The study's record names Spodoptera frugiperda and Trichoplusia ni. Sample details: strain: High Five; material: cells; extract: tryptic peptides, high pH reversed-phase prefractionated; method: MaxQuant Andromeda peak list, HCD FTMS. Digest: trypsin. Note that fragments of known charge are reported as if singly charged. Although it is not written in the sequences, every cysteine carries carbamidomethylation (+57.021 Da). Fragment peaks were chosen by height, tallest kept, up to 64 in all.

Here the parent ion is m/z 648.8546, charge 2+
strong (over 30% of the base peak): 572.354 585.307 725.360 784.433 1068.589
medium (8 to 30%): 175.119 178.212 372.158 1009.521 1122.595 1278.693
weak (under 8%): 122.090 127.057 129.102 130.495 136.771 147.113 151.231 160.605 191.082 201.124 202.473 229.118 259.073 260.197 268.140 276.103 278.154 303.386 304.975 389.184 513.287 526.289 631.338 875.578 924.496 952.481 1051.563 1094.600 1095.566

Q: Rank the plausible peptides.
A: VEQRPDGGIGIR
Estimated confidence: confident

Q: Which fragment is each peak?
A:
- y1, 175.12
- a2, 201.12
- b2, 229.12
- b4, 513.29
- y10-17^2, 526.29
- y6, 572.35
- b6, 725.36
- y8, 784.43
- a9, 924.50
- b9, 952.48
- b10, 1009.52
- y10-17, 1051.56
- y10, 1068.59
- a11, 1094.60
- b11, 1122.60

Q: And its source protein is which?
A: 97 kDa heat shock protein isoform X1 (LOC113508321, A0A7E5X348, Trichoplusia ni), residues 94 to 105.